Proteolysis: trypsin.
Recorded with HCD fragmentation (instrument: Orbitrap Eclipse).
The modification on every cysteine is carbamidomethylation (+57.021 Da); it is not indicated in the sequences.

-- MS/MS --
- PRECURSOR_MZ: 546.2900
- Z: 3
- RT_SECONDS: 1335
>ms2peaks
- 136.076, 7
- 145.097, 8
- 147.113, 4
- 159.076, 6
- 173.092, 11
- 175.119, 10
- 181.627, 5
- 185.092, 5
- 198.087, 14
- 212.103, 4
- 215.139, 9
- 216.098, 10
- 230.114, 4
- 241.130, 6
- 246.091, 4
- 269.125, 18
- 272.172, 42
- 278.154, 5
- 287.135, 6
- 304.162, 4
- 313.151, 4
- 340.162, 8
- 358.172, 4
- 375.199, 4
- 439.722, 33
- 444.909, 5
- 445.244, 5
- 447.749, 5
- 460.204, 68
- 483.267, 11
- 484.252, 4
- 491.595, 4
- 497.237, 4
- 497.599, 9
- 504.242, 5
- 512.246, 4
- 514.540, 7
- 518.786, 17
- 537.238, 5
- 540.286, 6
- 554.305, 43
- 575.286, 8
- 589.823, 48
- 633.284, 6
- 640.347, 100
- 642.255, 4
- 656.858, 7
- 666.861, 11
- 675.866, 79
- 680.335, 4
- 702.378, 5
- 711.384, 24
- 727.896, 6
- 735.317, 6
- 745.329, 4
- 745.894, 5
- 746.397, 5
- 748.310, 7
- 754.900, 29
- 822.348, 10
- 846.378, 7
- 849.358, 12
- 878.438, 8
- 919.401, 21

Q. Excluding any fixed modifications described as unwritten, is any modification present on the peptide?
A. None to report.

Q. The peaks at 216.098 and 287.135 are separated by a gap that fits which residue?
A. They sit 71.037 apart, and that matches alanine (A) (residue mass 71.037).

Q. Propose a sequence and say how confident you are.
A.
1) GASAATAAAASPRPPQGR | 99%

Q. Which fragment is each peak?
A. 175.119 (y1) | 554.305 (y5) | 447.749 (y8^2+) | 483.267 (y9^2+) | 518.786 (y10^2+) | 589.823 (y12^2+) | 640.347 (y13^2+) | 675.866 (y14^2+) | 711.384 (y15^2+) | 754.900 (y16^2+) | 216.098 (b3) | 287.135 (b4) | 358.172 (b5) | 666.861 (y14-18^2+) | 702.378 (y15-18^2+) | 745.894 (y16-18^2+) | 198.087 (b3-18) | 269.125 (b4-18) | 340.162 (b5-18) | 512.246 (b7-18) | 540.286 (prec-18^3+) | 159.076 (int AS) | 185.092 (int SP) | 212.103 (int ASA-18) | 230.114 (int ASA) | 746.397 (y16-18^2+ iso1)
Probably mixed in: ATPSCPAEMK (2+, m/z 546.25): 147.113 (y1) | 173.092 (b2) | 278.154 (y2) | 575.286 (y5) | 735.317 (y6) | 822.348 (y7) | 919.401 (y8)